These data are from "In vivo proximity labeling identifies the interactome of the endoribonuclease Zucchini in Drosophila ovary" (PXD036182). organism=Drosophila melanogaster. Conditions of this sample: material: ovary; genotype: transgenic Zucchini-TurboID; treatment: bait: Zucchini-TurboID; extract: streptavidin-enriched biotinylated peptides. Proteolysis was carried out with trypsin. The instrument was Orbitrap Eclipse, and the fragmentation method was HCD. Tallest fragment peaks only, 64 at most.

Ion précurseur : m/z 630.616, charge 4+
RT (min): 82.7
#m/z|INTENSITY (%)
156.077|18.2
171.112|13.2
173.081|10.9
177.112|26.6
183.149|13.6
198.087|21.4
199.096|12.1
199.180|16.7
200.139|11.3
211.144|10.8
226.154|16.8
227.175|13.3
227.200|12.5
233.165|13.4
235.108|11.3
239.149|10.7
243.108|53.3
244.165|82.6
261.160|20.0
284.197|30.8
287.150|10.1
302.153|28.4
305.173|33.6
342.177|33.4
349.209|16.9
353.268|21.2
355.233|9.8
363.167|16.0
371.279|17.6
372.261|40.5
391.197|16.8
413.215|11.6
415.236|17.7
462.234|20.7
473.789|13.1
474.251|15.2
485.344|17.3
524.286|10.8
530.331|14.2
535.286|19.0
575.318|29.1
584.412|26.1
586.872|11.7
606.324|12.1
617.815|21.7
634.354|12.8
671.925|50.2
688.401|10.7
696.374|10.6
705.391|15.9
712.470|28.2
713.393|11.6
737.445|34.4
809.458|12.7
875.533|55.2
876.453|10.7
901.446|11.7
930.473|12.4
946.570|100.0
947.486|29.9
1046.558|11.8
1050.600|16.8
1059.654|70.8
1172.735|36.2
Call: (+57.02)-ANVAKATYAVMGLLIAYQVLKPK (0.70); something unlisted (0.30)
Observed mass: 2518.435 Da
Ions assigned: 946.570 y8 | 244.165 y2 | 1059.654 y9 | 875.533 y7 | 243.108 b2 | 671.925 y12^2+ | 372.261 y3 | 1172.735 y10 | 737.445 y13^2+ | 342.177 b3 | 284.197 y5-17^2+ | 947.486 b9 | 302.153 int. AVM | 712.470 y6 | 584.412 y5 | 617.815 b12^2+ | 462.234 int. AYQV | 415.236 int. MGLL | 485.344 y4 | 391.197 int. YQV | 226.154 y2-18 | 199.180 int. LL-28 | 363.167 int. AYQ | 474.251 b9^2+ | 530.331 y9^2+ | 227.175 int. LL | 171.112 int. VA | 473.789 y8^2+ | 930.473 b9-17 | 1046.558 b10 | 586.872 y10^2+ | 413.215 b4 | 713.393 b7 | 200.139 int. AK | 235.108 int. YA | 524.286 b5-17 | 876.453 b8 | 355.233 y3-17